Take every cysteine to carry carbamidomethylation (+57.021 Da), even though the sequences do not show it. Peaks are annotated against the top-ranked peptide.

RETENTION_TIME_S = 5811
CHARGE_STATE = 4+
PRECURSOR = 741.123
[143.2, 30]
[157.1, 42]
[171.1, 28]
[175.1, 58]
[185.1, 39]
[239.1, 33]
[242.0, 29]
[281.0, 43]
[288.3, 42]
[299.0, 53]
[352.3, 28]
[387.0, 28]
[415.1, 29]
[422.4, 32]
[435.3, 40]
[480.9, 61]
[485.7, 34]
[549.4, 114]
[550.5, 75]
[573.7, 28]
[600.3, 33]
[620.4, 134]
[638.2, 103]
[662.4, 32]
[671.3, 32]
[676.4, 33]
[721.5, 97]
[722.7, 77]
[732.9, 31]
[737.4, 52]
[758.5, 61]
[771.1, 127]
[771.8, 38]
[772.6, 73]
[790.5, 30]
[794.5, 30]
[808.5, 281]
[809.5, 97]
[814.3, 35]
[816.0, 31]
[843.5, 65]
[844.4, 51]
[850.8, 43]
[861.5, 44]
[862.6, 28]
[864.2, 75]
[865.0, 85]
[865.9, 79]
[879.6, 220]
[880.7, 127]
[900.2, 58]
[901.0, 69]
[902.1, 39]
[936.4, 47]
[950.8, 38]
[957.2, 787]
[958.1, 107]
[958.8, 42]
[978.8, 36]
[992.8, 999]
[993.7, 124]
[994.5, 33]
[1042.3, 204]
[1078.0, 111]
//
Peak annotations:
175.1 → y1
288.3 → y2
435.3 → y3
549.4 → y4
620.4 → y5
721.5 → y6
771.1 → b15^2
790.5 → y7-H2O
808.5 → y7
809.5 → y7 M+1
861.5 → y8-H2O
879.6 → y8
880.7 → y8 M+1
957.2 → b19^2
992.8 → b20^2
1042.3 → b21^2
1078.0 → b22^2
Suggested sequence: LAVDGDGDGRRDVVDSVADAVASTANFLR
Match confidence: 0.99
Modified residues: none
Calculated mass: 2960.4588 Da
Share of listed intensity explained: 61%
Bond coverage: 11 of 28
Precursor neutral mass: 2960.463 Da
Residues whose order the peaks leave open: L1-D15, S16-D19

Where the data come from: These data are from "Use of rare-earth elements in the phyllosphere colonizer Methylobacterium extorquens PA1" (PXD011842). The material is from Methylorubrum extorquens PA1. Experimental condition: strain: PA1; material: bacterial cells. Digestion was done with trypsin. Data were collected with HCD fragmentation on Orbitrap Fusion. Fragment tolerance: 0.5 m/z.